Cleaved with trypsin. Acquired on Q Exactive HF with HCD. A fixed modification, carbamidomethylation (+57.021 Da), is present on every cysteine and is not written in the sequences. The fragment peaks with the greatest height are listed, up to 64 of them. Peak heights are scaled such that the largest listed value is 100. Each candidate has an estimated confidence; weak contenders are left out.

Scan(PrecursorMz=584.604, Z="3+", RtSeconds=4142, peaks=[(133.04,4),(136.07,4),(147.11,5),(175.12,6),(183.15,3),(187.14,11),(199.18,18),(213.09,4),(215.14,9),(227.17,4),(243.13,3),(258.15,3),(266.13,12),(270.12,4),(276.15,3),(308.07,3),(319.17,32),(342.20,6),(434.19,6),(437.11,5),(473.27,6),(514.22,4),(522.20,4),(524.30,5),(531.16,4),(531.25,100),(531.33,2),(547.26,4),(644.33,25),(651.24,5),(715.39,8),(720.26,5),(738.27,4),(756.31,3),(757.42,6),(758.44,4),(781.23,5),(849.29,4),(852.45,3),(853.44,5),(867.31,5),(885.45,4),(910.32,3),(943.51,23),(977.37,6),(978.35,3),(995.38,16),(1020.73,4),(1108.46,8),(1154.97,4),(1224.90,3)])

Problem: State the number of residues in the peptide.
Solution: The peptide is 15 residues long.

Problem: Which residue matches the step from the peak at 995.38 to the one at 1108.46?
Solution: Measured gap 113.08 versus residue mass 113.08: a match to leucine or isoleucine (L/I).

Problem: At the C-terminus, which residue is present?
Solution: It is arginine (R).

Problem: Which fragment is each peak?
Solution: imm(C(cam)) (133.04) | y1 (175.12) | a2 (187.14) | internal-IL-CO (199.18) | internal-PD (213.09) | b2 (215.14) | internal-IL (227.17) | y5 2+ (266.13) | internal-CM[+15.9949] (308.07) | y3 (319.17) | y4 (434.19) | internal-CM[+15.9949]E (437.11) | y5-NH3 (514.22) | b4 (522.20) | y5 (531.25) | y6 (644.33) | b5 (651.24) | b6-H2O (720.26) | b6 (738.27) | y7 (757.42) | b7 (867.31) | b8-H2O (977.37) | b8-NH3 (978.35) | b8 (995.38) | b9 (1108.46)

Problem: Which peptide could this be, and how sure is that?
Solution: TLCM[+15.9949]ESEQILPDGSR
Estimated confidence: very high, 99%

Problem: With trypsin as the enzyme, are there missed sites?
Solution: No, none.